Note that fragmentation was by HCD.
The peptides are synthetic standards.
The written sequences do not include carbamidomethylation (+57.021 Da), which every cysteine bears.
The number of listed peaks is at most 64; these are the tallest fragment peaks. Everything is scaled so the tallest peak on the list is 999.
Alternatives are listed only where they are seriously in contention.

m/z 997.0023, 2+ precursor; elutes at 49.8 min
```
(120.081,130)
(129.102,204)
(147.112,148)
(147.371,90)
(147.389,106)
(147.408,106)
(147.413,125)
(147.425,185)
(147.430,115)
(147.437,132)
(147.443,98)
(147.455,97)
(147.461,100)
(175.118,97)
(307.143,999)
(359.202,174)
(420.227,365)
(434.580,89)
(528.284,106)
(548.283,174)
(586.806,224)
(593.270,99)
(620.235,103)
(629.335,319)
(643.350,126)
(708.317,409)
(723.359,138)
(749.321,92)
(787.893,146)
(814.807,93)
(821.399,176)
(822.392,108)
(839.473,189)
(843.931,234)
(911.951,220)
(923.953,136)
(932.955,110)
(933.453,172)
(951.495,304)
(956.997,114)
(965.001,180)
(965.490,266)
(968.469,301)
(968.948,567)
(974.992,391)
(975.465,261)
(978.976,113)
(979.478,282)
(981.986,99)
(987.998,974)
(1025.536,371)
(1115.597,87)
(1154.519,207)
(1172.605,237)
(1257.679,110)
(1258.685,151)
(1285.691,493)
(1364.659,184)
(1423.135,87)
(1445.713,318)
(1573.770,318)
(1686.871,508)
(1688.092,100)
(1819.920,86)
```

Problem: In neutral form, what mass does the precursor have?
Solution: 1991.990 Da; that is (m/z − 1.00728) times 2.

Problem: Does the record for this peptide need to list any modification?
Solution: No, none.

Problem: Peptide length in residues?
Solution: The peptide is 18 residues long.

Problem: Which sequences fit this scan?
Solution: GLGGSRTPLGEFICQLCK, very strong, 99%

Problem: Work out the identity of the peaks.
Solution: 120.08 -> immonium F, 129.10 -> y1-H2O, 147.11 -> y1, 307.14 -> y2, 420.23 -> y3, 528.28 -> b6, 548.28 -> y4, 586.81 -> b12++, 629.34 -> b7, 643.35 -> b13++, 708.32 -> y5, 723.36 -> b14++, 821.40 -> y6, 839.47 -> b9, 843.93 -> b16++, 911.95 -> y16++, 923.95 -> b17++, 968.47 -> y7, 988.00 -> precursor-H2O++, 1025.54 -> b11, 1154.52 -> y9, 1172.61 -> b12, 1285.69 -> b13, 1364.66 -> y11, 1445.71 -> b14, 1573.77 -> b15, 1686.87 -> b16

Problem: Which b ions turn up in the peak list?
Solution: b6, b7, b9, b11, b12, b13, b14, b15, b16 and b17.

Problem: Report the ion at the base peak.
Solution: Identity of m/z 307.143: y2 - the last 2 residues (CK), charge 1+.

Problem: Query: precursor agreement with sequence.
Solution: With a calculated m/z of 997.0033, the error comes to -1.0 ppm.

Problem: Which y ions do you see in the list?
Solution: y1, y2, y3, y4, y5, y6, y7, y9, y11 and y16.